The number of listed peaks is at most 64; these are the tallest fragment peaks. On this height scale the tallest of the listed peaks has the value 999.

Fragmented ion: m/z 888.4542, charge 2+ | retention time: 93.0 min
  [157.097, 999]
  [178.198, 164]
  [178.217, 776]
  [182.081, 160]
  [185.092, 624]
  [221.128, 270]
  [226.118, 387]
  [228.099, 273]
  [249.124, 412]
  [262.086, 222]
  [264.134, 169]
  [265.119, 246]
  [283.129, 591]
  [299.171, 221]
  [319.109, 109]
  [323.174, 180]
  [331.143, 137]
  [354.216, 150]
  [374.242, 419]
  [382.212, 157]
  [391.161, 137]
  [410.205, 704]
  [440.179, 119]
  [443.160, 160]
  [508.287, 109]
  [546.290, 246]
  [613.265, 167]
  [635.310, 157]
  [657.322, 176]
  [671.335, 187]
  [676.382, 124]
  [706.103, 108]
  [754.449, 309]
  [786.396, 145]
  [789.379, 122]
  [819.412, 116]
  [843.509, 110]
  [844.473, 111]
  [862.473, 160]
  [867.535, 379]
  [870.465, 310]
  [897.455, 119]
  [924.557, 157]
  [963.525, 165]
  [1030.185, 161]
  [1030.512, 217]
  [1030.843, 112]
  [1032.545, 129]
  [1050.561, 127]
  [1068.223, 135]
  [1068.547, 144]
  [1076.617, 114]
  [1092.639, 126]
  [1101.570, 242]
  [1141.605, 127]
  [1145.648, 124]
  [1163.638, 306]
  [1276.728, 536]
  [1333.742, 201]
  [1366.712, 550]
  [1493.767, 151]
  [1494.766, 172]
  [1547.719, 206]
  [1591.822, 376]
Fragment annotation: 182.08 (y1 +Y), 283.13 (y2 +T), 443.16 (y3 +C[Carbamidomethyl]), 613.27 (y5 +LG), 1141.61 (y10), 1366.71 (y12 +PQ), 1494.77 (y13 +Q), 1591.82 (y14 +P), 185.09 (b2 +SP), 410.21 (b4 +PQ), 635.31 (b6 +PQ), 862.47 (b8 +KV), 963.53 (b9 +T), 1050.56 (b10 +S), 1163.64 (b11 +L), 1276.73 (b12 +L), 1333.74 (b13 +G), 1493.77 (b14 +C[Carbamidomethyl]), 265.12 (y2-18), 264.13 (b3-18), 844.47 (b8-18), 1032.55 (b10-18), 1145.65 (b11-18), 157.10 (a2), 382.21 (a4), 226.12 (internal PQ), 262.09 (internal C[Carbamidomethyl]T), 319.11 (internal GC[Carbamidomethyl]T), 323.17 (internal PPQ), 331.14 (internal LGC[Carbamidomethyl]), 354.22 (internal PQK), 676.38 (internal PPQPQK)
Putative peptide: SPPQPQKVTSLLGC[Carbamidomethyl]TY, 0.99
Modifications: carbamidomethylation on C14
Molecular formula: C78H126N20O25S
Calculated monoisotopic mass: 1774.8924 Da
Precursor error: +0.8 ppm
Intensity explained: 56%
Bond coverage: 12 of 15
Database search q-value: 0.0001
Protein's organism: Macaca mulatta
Residues the ladder does not order: S1-P2, P5-Q6, K7-V8

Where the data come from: The origin of the sample is Macaca mulatta. Aged female rhesus monkeys received a cortical injury to the hand area of primary motor cortex and were given intravenous vehicle (PBS) or mesenchymal stromal cell-derived extracellular vesicles; brain tissue, CSF and plasma proteomes were profiled over time. These runs are depleted plasma collected 14 days after injury, before the second infusion, from six monkeys. Sample conditions: material: depleted plasma; health: cortical injury of primary motor cortex; time: 14 days after injury (before second infusion). The proteins had been digested by trypsin. How were the spectra acquired? On Orbitrap Fusion Lumos, using HCD.